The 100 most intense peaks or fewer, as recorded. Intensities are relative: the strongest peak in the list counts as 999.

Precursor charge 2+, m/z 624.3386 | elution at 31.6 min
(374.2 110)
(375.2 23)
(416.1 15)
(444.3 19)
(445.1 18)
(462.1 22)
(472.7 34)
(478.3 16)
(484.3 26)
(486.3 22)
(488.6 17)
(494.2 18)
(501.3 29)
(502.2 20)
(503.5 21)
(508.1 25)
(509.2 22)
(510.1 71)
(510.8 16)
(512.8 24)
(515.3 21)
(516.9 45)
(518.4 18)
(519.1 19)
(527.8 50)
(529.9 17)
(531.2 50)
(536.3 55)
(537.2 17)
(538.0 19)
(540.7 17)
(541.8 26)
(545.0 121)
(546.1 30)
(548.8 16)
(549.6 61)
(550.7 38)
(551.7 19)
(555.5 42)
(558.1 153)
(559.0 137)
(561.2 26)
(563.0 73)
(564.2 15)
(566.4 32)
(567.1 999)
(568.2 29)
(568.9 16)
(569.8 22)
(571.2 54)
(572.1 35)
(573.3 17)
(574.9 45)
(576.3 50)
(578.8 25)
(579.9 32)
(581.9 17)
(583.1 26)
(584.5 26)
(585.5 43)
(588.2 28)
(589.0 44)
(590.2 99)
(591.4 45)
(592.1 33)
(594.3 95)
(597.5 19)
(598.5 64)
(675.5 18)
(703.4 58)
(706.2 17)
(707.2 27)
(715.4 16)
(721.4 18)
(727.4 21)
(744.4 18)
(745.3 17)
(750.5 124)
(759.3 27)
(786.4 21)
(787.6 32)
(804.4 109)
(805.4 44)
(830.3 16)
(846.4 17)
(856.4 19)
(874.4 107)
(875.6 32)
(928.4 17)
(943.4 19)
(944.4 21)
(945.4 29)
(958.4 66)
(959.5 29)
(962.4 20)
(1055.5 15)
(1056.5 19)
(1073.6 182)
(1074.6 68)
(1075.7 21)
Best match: DTARTISEAKR
Match probability: 0.99
Precursor error: -0.3 ppm; Bond coverage: 7 of 10; Protein: Plasma membrane ATPase 1 (pma1, P09627); Position in protein: 537-547; Observed mass: 1246.663 Da; Order taken from the database: T2-R4, S7-E8
Fragment annotation:
374.2 → y3
375.2 → y3 iso1
486.3 → y4-NH3
567.1 → y10++
590.2 → y5
591.4 → y5 iso1
703.4 → y6
727.4 → b7-H2O
786.4 → y7-H2O
804.4 → y7
805.4 → y7 iso1
874.4 → b8
875.6 → b8 iso1
945.4 → b9
1073.6 → b10
1074.6 → b10 iso1

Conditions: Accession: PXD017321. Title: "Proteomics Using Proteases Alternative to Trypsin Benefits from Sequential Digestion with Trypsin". The sample was taken from Schizosaccharomyces pombe OY26. Experimental condition: strain: oy26; material: whole cell lysate; extract: in-gel digest with AspN. The digestion used Asp-N. Fragment spectra were generated by CID and measured on LTQ Orbitrap Elite. Fragments were measured at unit resolution, so match them within 0.5 m/z.